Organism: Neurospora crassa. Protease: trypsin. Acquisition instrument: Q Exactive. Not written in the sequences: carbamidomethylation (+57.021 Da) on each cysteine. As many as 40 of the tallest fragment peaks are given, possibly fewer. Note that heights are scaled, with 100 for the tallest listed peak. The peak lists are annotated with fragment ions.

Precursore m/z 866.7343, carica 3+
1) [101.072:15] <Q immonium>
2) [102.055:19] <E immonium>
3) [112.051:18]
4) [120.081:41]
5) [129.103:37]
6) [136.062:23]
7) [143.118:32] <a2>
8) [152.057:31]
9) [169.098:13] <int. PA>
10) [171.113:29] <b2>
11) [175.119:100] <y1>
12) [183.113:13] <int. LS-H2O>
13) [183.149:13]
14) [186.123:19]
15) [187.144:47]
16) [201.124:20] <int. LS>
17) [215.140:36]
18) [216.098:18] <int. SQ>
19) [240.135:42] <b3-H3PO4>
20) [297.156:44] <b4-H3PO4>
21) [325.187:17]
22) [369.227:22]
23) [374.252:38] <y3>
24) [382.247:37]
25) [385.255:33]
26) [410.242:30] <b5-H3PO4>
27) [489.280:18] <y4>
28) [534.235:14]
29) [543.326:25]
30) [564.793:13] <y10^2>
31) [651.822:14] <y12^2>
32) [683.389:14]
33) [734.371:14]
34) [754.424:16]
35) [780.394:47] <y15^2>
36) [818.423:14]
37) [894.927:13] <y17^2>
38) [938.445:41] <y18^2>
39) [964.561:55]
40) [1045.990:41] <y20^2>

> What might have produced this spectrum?
GLS(ph)GLSQSNDASVSSPAAERDDAKR - 99%

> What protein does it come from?
Translation initiation factor 4E (NCU03717, Q7S7Y2), residues 11 to 35.

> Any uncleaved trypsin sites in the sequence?
Missed cleavage count: 2; located after R20 and K24.

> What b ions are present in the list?
b2.